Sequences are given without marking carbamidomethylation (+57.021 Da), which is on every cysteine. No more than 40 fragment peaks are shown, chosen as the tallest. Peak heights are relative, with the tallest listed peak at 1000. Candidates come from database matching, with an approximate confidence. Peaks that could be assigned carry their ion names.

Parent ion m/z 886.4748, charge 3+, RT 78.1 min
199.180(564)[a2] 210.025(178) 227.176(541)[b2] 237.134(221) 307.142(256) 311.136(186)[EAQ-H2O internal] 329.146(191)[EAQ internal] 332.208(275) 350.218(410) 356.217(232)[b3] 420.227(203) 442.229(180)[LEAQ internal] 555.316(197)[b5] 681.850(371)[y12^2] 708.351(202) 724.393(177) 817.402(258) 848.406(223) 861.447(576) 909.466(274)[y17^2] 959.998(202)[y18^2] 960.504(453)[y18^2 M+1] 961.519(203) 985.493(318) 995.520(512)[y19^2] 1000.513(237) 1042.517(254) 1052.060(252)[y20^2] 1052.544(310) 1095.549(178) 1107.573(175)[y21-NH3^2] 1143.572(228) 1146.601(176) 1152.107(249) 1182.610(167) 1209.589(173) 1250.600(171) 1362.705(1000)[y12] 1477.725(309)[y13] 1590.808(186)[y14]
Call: LLEAQIATGGIIDPEESHRLPVEVA
Reliability: highly likely
Mods: none
Molecular formula: C117H193N31O39
Mass error: -1.7 ppm
Intensity explained: 51%
Cleavages seen: 9 of 24
Source protein: Plectin (PLEC, Q15149)
Measured neutral mass: 2656.403 Da
Order taken from the database: A4-Q5, G9-I11, P14-A25

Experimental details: This one is from Homo sapiens. Proteomic comparison of early stage (IA/IB) lung adenocarcinoma tumor tissue with matched adjacent non-malignant lung tissue from current or former smokers, 38 paired samples. Each sample was analysed in triplicate LC-MS/MS runs in randomized blocks; proteins were related to clinicopathological variables and survival. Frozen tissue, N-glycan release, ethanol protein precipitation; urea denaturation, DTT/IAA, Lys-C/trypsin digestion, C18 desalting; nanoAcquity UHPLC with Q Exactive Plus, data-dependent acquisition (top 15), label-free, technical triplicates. Conditions of this sample: material: lung tissue; clinical group: lung adenocarcinoma tumor; method: nanoLC-MS/MS, Q Exactive Plus, data-dependent, label-free. Fragmentation method: HCD.